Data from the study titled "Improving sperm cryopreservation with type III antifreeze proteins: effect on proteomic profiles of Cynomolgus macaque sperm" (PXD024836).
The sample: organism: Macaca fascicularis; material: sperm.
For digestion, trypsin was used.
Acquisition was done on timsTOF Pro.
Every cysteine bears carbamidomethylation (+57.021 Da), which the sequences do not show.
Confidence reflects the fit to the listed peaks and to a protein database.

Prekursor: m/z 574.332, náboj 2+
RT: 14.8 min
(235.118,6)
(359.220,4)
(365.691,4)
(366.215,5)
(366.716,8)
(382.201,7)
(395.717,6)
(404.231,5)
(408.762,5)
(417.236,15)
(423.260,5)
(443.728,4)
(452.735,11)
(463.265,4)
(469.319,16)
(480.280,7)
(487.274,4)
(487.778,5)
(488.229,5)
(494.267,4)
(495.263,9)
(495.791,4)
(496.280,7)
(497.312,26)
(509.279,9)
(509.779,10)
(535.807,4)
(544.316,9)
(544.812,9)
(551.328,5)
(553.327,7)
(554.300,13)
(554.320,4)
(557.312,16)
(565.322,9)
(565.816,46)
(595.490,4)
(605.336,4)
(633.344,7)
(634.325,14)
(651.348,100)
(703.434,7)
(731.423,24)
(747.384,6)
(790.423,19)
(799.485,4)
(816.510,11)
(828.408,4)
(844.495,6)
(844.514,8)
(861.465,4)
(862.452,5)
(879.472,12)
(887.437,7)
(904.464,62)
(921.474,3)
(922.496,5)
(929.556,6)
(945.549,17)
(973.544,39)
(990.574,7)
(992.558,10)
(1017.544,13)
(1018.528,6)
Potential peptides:
- LINRPHLER, 99%
Elemental formula: C50H86N18O13
Cleavages seen: 7 of 8
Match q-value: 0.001
Termini: one end was not made by the enzyme
Annotation:
235.118: internal PH
366.215: b6++
395.717: y6-NH3++
404.231: y6++
417.236: y3
452.735: y7-NH3++
469.319: a4
480.280: b4-NH3
487.274: b8++
487.778: b8++ isotope
497.312: b4
509.279: y8-NH3++
509.779: y8-NH3++ isotope
554.300: y4
565.322: prec-H2O++
565.816: prec-NH3++
633.344: y5-H2O
634.325: y5-NH3
651.348: y5
731.423: b6
790.423: y6-NH3
816.510: a7
844.514: b7
904.464: y7-NH3
921.474: y7
945.549: a8
973.544: b8
1017.544: y8-NH3